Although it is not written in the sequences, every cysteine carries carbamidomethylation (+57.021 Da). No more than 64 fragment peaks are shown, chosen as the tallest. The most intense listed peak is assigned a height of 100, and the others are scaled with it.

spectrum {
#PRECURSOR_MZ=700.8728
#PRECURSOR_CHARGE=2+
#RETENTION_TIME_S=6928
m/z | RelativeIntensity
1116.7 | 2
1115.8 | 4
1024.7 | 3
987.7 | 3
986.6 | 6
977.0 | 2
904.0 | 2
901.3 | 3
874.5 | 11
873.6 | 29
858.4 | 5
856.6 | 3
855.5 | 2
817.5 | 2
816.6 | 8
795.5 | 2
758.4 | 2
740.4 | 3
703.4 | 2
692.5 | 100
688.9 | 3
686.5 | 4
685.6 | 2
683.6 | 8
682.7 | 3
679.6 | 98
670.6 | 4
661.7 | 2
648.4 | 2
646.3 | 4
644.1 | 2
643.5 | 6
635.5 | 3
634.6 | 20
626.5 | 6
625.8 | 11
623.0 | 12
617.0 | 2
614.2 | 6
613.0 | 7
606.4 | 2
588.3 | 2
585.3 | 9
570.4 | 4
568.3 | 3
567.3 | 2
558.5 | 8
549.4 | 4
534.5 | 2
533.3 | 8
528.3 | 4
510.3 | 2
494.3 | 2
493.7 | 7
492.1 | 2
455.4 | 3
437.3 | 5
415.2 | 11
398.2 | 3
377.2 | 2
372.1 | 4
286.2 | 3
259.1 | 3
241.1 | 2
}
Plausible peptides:
1. [Carbamyl]-LEELGLGLRKDD (85%)
Chemical formula: C59H101N17O22; Theoretical neutral mass: 1399.7307 Da; Error: +0.2 ppm; Intensity explained: 33%; Cleavages seen: 10 of 11; Residues the ladder does not order: K10-D11
Identified fragments: 286.2 (b2+), 377.2 (y3+), 415.2 (b3+), 510.3 (b4-H2O+), 528.3 (b4+), 533.3 (y4+), 558.5 (y10++), 567.3 (b5-H2O+), 585.3 (b5+), 623.0 (y11++), 634.6 (b11++), 646.3 (y5+), 686.5 (y6-NH3+), 703.4 (y6+), 816.6 (y7+), 817.5 (y7+ isotope), 855.5 (y8-H2O+), 856.6 (y8-NH3+), 873.6 (y8+), 874.5 (y8+ isotope), 986.6 (y9+), 987.7 (y9+ isotope), 1024.7 (b9+), 1115.8 (y10+), 1116.7 (y10+ isotope)

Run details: The sample was taken from Bacillus subtilis subsp. subtilis str. 168. It compares small protein enrichment on small-pore solid phase material, alternative proteases to trypsin (Lys-C, Arg-C, chymotrypsin) and a proteogenomic search database, and applies the protocol to cells grown under 14 conditions. The sample: strain: 168 trp+; material: cells; extract: Lys-C digest; method: LTQ Orbitrap Elite, CID. Cleaved with trypsin. Fragmentation mode: CID. Low-resolution MS/MS; allow 0.5 m/z on fragment masses.